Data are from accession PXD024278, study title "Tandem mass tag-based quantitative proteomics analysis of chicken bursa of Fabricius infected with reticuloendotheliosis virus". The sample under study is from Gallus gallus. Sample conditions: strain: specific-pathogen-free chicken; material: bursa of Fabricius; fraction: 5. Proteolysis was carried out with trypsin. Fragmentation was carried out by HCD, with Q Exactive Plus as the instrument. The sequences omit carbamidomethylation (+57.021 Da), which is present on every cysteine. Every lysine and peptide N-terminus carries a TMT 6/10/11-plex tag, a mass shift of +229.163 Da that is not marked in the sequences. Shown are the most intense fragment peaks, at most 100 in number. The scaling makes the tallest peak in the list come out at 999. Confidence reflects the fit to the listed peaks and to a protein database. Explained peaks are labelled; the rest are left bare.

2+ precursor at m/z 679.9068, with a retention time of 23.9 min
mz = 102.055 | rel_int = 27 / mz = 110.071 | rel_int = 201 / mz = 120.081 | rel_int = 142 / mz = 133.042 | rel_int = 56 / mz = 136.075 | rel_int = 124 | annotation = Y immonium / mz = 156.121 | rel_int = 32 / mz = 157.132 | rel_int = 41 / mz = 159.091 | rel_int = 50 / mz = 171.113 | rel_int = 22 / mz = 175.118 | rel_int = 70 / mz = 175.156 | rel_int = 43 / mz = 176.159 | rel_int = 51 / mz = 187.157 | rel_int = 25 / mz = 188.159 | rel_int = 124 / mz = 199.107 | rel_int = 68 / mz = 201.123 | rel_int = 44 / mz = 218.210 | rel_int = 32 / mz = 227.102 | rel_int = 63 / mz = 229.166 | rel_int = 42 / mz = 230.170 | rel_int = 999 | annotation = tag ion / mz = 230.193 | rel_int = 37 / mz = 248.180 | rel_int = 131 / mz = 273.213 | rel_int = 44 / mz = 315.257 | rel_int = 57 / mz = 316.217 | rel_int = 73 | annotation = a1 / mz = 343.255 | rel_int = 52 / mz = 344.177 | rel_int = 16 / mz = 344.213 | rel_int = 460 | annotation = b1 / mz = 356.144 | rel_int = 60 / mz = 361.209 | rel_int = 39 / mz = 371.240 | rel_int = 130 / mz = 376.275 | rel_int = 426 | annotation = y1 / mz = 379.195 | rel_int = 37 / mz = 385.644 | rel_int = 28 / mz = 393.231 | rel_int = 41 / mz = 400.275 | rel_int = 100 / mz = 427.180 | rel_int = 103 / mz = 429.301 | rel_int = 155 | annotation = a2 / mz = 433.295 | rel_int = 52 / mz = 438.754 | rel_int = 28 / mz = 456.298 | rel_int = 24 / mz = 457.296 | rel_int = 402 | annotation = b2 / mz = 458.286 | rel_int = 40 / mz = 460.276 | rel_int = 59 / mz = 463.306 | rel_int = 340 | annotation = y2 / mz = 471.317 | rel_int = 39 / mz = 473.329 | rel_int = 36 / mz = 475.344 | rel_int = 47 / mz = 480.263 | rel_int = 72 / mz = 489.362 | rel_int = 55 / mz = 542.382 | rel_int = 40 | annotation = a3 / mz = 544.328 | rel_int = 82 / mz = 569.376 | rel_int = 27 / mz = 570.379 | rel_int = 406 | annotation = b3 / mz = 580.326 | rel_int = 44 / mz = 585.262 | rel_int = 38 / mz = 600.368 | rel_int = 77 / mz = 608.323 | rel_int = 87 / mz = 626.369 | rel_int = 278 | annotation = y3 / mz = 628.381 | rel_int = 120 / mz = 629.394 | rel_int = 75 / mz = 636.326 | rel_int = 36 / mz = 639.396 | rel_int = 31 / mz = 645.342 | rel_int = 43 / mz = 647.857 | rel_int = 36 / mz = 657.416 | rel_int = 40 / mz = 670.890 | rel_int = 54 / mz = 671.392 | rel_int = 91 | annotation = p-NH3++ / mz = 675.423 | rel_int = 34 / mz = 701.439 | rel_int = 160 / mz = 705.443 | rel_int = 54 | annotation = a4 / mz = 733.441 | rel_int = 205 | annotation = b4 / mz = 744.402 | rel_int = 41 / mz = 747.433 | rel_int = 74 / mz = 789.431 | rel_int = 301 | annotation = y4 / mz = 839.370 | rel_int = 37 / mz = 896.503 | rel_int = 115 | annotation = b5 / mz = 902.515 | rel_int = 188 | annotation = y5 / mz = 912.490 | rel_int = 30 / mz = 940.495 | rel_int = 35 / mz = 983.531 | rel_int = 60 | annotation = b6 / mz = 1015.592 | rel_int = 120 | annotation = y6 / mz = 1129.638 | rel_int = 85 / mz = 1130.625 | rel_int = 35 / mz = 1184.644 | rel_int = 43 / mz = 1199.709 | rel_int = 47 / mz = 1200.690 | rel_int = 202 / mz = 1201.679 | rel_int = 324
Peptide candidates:
1) NLLYYSK, probability 0.99
Formula: C59[13C]8H105N11[15N]2O16
Calculated monoisotopic mass: 1357.8011 Da
Precursor mass error: -1.5 ppm
Share of listed intensity explained: 52%
Bond coverage: 6 of 6
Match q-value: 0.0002
Organism: Gallus gallus